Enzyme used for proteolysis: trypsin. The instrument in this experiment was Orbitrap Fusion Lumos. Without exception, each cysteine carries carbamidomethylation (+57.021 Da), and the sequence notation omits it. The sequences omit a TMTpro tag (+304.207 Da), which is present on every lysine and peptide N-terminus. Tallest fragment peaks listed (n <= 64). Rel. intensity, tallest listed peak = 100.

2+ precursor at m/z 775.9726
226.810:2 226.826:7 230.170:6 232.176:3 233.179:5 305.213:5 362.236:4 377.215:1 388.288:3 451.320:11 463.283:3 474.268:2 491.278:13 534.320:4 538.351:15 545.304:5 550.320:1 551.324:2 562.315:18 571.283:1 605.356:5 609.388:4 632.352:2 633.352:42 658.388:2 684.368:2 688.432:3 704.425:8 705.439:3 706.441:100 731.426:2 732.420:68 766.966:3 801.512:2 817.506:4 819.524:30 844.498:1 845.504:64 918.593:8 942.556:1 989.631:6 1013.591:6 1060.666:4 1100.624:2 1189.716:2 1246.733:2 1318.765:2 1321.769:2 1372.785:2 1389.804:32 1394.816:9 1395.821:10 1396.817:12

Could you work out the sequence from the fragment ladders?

The precursor ion (m/z 775.9726, charge 2+) has a neutral mass of 1549.931 Da.

Reading from the C-terminal end, the y series starts at water plus a proton (19.018):
y1 451.320: +432.302 = K(+304.21)
y2 538.351: +87.031 = S
y3 609.388: +71.037 = A
y4 706.441: +97.053 = P
y5 819.524: +113.083 = L/I
y6 918.593: +99.069 = V
y7 989.631: +71.038 = A
y8 1060.666: +71.035 = A
y9 1189.716: +129.050 = E
Last y ion to MH+: 361.22 = G with the terminal +304.21

b series, N-terminal residue first, counted from a proton (1.007):
b1 362.236: +361.229 = G with the terminal +304.21
b2 491.278: +129.042 = E
b3 562.315: +71.037 = A
b4 633.352: +71.037 = A
b5 732.420: +99.068 = V
b6 845.504: +113.084 = L/I
b7 942.556: +97.052 = P
b8 1013.591: +71.035 = A
b9 1100.624: +87.033 = S
Subtract the last b ion from the whole peptide (MH+, less water): 432.30 = K(+304.21)

The peptide GEAAVLPASK is the match, with a theoretical mass of 1549.932 Da. The masses do not tell L from I, so that choice is not read from the ladders.

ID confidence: 99%
Assignments:
706.441,y4
732.420,b5
845.504,b6
633.352,b4
819.524,y5
562.315,b3
538.351,y2
491.278,b2
451.320,y1
704.425,a5
918.593,y6
989.631,y7
1013.591,b8
305.213,tag ion
605.356,a4
1060.666,y8
817.506,a6
362.236,b1
534.320,a3
609.388,y3
688.432,y4-H2O
463.283,a2
766.966,p-H2O++
801.512,y5-H2O
1100.624,b9
1189.716,y9
942.556,b7